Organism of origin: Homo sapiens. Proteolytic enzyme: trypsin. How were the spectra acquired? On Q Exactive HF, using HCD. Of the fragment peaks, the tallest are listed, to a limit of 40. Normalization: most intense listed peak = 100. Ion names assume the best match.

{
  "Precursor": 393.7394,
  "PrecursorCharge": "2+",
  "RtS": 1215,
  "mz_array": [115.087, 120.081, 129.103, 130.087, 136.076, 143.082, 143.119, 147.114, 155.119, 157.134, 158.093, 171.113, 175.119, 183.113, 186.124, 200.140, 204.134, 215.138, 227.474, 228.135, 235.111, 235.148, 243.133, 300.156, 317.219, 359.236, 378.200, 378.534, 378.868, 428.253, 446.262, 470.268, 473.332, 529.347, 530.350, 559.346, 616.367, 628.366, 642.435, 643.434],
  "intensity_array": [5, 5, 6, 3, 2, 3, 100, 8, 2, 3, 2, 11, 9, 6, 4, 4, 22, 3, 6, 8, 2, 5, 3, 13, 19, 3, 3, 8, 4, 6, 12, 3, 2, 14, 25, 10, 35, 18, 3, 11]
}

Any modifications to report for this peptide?
Yes. Modification entry: carbamidomethylation on the N-terminus.

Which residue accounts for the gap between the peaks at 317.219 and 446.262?
With a residue mass of 129.043, glutamate (E) matches the gap of 129.043.

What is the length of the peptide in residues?
Residue count: 7.

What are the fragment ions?
129.103 y1-H2O, 130.087 y1-NH3, 143.119 a1, 147.114 y1, 171.113 b1, 186.124 y2-H2O, 200.140 a2, 204.134 y2, 215.138 internal-LE-CO, 228.135 b2, 243.133 internal-LE, 300.156 internal-GLE, 317.219 y3, 428.253 y4-H2O, 446.262 y4, 559.346 y5, 616.367 y6

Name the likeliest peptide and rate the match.
[Carbamidomethyl]-LGLELGK
Probability: 0.90
Lower-ranked matches: none in contention

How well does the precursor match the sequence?
theoretical_mz=393.7396; error=-0.6 ppm.

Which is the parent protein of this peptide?
Ribose-phosphate pyrophosphokinase 1 (PRPS1, P60891), residues 23 to 29; it is shared, with other genes numbering 2.